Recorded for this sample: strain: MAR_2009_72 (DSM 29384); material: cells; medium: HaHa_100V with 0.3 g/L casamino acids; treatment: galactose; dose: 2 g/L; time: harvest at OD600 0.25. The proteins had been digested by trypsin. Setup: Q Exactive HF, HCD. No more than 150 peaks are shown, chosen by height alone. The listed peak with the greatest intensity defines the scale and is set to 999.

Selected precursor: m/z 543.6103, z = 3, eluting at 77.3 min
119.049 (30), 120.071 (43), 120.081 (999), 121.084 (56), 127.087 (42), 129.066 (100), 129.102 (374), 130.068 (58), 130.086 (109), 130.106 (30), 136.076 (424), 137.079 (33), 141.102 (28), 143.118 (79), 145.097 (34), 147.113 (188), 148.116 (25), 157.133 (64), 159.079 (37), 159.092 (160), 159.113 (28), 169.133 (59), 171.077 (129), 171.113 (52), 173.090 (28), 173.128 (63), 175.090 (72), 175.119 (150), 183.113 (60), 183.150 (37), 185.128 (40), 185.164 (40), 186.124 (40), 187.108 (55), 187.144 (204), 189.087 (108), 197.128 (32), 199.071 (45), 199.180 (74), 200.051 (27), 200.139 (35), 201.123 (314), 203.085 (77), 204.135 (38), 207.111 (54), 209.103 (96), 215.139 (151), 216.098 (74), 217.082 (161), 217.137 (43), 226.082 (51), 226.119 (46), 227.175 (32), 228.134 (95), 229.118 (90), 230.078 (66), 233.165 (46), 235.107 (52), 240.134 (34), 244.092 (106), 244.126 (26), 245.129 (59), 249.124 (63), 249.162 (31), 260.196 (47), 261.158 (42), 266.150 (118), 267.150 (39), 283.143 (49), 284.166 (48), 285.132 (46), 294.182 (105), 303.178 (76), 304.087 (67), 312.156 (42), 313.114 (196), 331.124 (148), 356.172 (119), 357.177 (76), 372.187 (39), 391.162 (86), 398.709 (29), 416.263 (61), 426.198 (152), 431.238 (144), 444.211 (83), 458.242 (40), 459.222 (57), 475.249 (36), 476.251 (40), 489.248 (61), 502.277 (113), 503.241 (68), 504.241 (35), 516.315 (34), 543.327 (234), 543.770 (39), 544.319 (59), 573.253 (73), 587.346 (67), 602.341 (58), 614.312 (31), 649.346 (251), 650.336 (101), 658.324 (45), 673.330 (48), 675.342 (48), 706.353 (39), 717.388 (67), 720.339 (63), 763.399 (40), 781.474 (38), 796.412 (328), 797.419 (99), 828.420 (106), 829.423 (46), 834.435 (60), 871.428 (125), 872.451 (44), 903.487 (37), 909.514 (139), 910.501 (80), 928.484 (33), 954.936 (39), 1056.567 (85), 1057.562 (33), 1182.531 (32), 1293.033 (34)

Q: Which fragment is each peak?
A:
y(1) 147.113
y(2) 294.182
y(3) 431.238
y(4) 502.277
y(5) 649.346
y(6) 796.412
y(6)++ 398.709
y(8) 1056.567
y(10)++ 650.336
b(2) 217.082
b(4) 444.211
b(5) 573.253
y(1)-H2O 129.102
y(1)-NH3 130.086
b(2)-H2O 199.071
b(3)-H2O 312.156
b(4)-H2O 426.198
a(2) 189.087
internal FAH 356.172
internal LNE 357.177
internal NEF 391.162
internal FFAH 503.241
imm(F) 120.081
imm(F) isotope 121.084
y(1)-H2O isotope 130.106
y(1) isotope 148.116
internal FFAH isotope 504.241
y(6) isotope 797.419
y(8) isotope 1057.562

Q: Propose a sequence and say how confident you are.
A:
  TDLNEFLFFAHFK | 0.99

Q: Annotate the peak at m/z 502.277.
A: The ion y(4) gives the peak at m/z 502.277; it corresponds to the last 4 residues (AHFK), charge 1+.

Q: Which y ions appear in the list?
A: y1, y2, y3, y4, y5, y6, y8 and y10.